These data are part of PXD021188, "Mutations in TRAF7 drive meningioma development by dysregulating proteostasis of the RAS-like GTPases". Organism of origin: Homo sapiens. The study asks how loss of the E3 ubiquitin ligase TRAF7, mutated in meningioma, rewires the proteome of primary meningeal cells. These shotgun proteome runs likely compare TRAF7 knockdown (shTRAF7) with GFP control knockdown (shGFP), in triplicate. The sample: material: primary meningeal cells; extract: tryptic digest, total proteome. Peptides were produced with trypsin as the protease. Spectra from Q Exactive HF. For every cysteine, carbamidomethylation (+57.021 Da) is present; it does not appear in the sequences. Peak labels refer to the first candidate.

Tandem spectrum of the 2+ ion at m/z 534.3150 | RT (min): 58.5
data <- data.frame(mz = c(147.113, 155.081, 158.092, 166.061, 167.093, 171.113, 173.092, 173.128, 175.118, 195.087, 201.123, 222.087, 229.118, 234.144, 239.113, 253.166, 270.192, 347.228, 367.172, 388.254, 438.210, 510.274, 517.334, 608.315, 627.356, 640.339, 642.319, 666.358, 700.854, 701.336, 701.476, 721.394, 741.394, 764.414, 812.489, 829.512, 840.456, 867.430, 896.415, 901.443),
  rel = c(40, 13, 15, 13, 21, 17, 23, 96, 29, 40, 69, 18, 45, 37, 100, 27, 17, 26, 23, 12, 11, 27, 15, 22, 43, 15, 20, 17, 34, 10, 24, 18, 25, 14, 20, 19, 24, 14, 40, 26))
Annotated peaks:
y1 147.11
y2 234.14
b2 239.11
y3 347.23
b3 367.17
b4 438.21
y5 517.33
b6 608.32
b7 721.39
y8-17 812.49
y8 829.51
Top candidate: THQALGILSK
Assignment confidence: confident
PTMs: none | Calculated mass: 1066.6135 Da | Precursor error: +1.8 ppm | Matched intensity: 30% | Bond coverage: 8 of 9 | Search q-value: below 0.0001 | Organism: Homo sapiens | Neutral mass: 1066.615 Da | Residues whose order the peaks leave open: T1-H2